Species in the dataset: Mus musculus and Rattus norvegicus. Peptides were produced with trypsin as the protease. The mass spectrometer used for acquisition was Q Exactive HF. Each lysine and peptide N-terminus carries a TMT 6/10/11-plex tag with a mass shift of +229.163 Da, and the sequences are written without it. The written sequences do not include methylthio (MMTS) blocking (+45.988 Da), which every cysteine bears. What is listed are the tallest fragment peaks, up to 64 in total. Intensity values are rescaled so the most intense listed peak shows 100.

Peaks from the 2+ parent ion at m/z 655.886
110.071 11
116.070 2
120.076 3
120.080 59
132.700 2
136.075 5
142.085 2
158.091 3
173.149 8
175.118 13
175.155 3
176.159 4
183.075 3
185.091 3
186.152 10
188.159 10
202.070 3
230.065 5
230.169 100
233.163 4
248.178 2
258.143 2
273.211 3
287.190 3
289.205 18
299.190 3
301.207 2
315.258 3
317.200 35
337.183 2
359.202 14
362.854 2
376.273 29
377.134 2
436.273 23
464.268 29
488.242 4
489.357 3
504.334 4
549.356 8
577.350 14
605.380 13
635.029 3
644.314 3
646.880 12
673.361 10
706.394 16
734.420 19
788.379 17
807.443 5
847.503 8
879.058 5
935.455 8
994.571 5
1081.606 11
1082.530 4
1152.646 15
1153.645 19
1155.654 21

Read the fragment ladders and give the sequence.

Charge 2+ and m/z 655.886 put the neutral mass of the precursor at 1309.757 Da.

y ladder, read from the C-terminal end, beginning with water plus a proton (19.018):
y1 376.273: +357.255 = K(+229.16)
y2 504.334: +128.061 = Q
y3 605.380: +101.046 = T
y4 734.420: +129.040 = E
y5 847.503: +113.083 = L/I
y6 994.571: +147.068 = F
From the last y ion to the whole peptide (MH+): 316.19 = S with the terminal +229.16

b ladder, starting at 1.007 for a proton, read from the N-terminus:
b1 317.200: +316.193 = S with the terminal +229.16
b2 464.268: +147.068 = F
b3 577.350: +113.082 = L/I
b4 706.394: +129.044 = E
b5 807.443: +101.049 = T
Subtract the last b ion from the whole peptide (MH+, less water): 485.31 = possibly K(+229.16) + Q (order not shown)

Matched to SFIETQK, 1309.765 Da calc. These steps cannot tell L from I.

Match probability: 0.99
Fragment annotation: whole tag at 230.169 | imm(F) at 120.080 | b1 at 317.200 | y1 at 376.273 | b2 at 464.268 | a2 at 436.273 | y4 at 734.420 | a1 at 289.205 | b4 at 706.394 | b3 at 577.350 | y4-NH3++ at 359.202 | y3 at 605.380 | p-H2O++ at 646.880 | y5 at 847.503 | a3 at 549.356 | b5 at 807.443 | y6 at 994.571 | y2 at 504.334